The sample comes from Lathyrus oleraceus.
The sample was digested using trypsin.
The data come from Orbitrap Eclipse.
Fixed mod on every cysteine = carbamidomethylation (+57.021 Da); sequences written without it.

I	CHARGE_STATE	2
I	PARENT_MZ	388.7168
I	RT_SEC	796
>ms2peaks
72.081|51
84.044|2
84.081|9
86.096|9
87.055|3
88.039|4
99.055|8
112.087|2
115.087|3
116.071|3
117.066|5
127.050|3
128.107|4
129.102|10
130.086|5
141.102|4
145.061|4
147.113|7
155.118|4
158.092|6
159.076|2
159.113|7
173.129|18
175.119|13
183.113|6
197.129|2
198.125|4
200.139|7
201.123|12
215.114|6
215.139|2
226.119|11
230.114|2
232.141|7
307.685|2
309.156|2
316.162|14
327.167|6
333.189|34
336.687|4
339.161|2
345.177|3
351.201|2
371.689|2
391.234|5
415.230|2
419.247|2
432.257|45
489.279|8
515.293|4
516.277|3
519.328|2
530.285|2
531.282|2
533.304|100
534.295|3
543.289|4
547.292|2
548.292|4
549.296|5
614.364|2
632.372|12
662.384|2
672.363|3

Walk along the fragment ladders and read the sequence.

The 2+ precursor ion, m/z 388.7168, has neutral mass 775.419 Da.

y series, C-terminal residue first, counted from water plus a proton (19.018):
y1 175.119: +156.101 = R
y2 232.141: +57.022 = G
y3 333.189: +101.048 = T
y4 432.257: +99.068 = V
y5 533.304: +101.047 = T
y6 632.372: +99.068 = V
From the final y ion to the full peptide (MH+): 144.05 = possibly G + S (order not shown)

b series | from N-terminus | start H+ (1.007):
b2 145.061: +144.054 = possibly G + S (order not shown)
b4 345.177: +200.116 = possibly L/I + S, or T + V (order not shown)

Result: <144.054>VTVTGR, incomplete where a mass is shown.

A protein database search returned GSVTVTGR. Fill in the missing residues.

GS weighs 144.053, for the gap of 144.054.
The peptide's calculated mass is 775.419 Da.

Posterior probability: 99%
Ions assigned: 72.08 Imm-V; 112.09 Imm-R-NH3; 117.07 a2; 127.05 b2-H2O; 145.06 b2; 158.09 y1-NH3; 159.08 int. TG; 173.13 int. VT-CO; 175.12 y1; 183.11 int. VT-H2O; 201.12 int. VT; 215.11 y2-NH3; 226.12 b3-H2O; 232.14 y2; 307.69 y6-H2O 2+; 316.16 y3-NH3; 327.17 b4-H2O; 333.19 y3; 345.18 b4; 351.20 y7-H2O 2+; 415.23 y4-NH3; 432.26 y4; 515.29 y5-H2O; 516.28 y5-NH3; 533.30 y5; 614.36 y6-H2O; 632.37 y6